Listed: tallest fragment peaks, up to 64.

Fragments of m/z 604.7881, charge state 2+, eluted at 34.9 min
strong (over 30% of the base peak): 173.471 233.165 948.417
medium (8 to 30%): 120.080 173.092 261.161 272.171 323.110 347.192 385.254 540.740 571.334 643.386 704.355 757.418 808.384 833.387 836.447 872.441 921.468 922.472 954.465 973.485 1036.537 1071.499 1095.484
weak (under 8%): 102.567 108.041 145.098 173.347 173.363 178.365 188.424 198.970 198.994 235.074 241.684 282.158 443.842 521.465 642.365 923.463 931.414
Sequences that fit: {"LFDEEDIAEK": "very high"}
Calculated monoisotopic mass: 1207.5608 Da | Precursor error: +0.7 ppm | Share of listed intensity explained: 35% | Bonds covered: 5 of 9 | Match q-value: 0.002 | Source protein: Eukaryotic translation initiation factor 3 subunit B (tif302, B6K7M8) | Residues: 646-655 | Taxon: Schizosaccharomyces japonicus | Neutral mass: 1207.562 Da | Residues the ladder does not order: E5-I7, A8-K10
Fragment matches: imm(F) 120.080, a2 233.165, b2 261.161, y3 347.192, y6 704.355, y7 833.387, y8 948.417, y9 1095.484

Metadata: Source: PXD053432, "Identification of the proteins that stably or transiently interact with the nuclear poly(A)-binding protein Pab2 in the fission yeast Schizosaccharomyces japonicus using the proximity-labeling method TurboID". The sample originates from Schizosaccharomyces japonicus. The sample: material: vegetative cells; genotype: parental strain (untagged); treatment: no bait (parental control); extract: streptavidin enrichment of biotinylated proteins. Protease: trypsin. Spectra were acquired by HCD fragmentation; the instrument was Orbitrap Fusion.